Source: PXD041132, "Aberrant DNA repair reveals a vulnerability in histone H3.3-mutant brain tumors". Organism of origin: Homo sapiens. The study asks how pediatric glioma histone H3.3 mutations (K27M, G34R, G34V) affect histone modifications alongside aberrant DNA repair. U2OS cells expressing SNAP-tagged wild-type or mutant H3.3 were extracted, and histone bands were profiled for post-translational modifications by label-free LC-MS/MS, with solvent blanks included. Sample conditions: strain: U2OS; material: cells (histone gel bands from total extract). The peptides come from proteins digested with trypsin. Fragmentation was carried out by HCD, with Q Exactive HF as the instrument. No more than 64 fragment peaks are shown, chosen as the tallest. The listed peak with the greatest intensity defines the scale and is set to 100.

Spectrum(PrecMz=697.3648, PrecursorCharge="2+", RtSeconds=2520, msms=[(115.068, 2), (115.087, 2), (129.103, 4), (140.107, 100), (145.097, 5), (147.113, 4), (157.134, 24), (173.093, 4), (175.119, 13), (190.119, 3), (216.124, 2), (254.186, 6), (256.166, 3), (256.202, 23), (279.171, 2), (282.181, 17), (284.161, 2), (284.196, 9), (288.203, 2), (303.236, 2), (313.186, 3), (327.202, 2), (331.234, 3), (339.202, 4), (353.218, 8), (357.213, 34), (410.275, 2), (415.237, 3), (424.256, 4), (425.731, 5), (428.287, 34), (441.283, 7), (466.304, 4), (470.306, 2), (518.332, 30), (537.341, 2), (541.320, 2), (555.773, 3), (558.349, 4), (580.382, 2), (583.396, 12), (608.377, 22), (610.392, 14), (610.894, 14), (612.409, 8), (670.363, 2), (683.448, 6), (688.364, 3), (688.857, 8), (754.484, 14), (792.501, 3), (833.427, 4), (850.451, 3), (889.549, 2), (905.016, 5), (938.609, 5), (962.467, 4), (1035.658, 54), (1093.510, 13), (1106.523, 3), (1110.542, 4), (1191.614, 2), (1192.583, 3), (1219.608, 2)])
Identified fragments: 175.119 -> y1, 288.203 -> y2, 558.349 -> y4, 850.451 -> y6, 425.731 -> y6(2+), 1110.542 -> y8, 555.773 -> y8(2+), 284.196 -> b2, 415.237 -> b3, 1106.523 -> b8, 1219.608 -> b9, 541.320 -> y4-NH3, 670.363 -> y5-NH3, 833.427 -> y6-NH3, 962.467 -> y7-NH3, 1093.510 -> y8-NH3, 1192.583 -> y9-NH3, 157.134 -> a1, 256.202 -> a2, 1191.614 -> a9, 688.364 -> precursor-H2O(2+), 688.857 -> precursor-NH3(2+)
Leading candidate: K[Propionyl]VMEYENRIR
ID confidence: 0.80
Not ruled out: [Propionyl]-KVMEYENRIR - 0.10
Protein match: Calcium uptake protein 1, mitochondrial (MICU1, Q9BPX6) | Taxon: Homo sapiens | Precursor neutral mass: 1392.715 Da